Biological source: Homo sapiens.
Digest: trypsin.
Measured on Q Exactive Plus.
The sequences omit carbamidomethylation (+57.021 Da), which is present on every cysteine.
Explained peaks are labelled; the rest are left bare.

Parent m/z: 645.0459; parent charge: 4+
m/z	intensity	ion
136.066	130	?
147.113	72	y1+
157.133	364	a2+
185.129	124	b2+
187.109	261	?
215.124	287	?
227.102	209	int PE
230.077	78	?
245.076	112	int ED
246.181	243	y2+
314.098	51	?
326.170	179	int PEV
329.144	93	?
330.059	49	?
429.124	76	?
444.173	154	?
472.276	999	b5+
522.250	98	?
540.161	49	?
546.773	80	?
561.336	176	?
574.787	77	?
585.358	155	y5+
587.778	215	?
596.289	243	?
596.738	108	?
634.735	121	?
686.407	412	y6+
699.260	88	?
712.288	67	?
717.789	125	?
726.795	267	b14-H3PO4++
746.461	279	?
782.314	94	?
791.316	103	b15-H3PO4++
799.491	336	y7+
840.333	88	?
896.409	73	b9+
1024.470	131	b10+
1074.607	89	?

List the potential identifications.
ALSSLHGDDQDS[Phospho]EDEVLTIPEVK - 95%

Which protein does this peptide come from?
Cation-independent mannose-6-phosphate receptor (IGF2R, P11717), residues 2398 to 2420.